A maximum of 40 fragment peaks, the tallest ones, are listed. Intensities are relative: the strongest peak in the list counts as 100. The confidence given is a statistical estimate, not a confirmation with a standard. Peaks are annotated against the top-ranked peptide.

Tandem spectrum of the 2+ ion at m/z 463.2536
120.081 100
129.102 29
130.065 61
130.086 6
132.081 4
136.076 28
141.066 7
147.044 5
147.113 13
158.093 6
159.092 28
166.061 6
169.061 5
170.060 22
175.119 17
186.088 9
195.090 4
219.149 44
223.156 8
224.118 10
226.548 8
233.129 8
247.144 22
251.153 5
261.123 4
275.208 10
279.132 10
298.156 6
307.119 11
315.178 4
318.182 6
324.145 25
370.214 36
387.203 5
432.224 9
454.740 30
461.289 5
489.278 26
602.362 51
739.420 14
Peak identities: 175.12 [y1], 489.28 [y4], 602.36 [y5], 739.42 [y6], 370.21 [y6(2+)], 324.15 [b2], 158.09 [y1-NH3], 454.74 [parent-NH3(2+)], 159.09 [W immonium]
Proposed peptide: WHINSIR [confident]
PTMs: none; Error: -0.4 ppm; Matched intensity: 33%; Bond coverage: 4 of 6; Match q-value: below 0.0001; Species: Fervidobacterium pennivorans; Precursor neutral mass: 924.493 Da

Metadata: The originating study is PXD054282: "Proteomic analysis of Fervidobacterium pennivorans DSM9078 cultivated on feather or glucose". The sample was sourced from Fervidobacterium pennivorans DSM 9078. Recorded for this sample: strain: DSM 9078; genome: CP003260. Enzyme: trypsin. Instrument for these spectra: Orbitrap Exploris 480.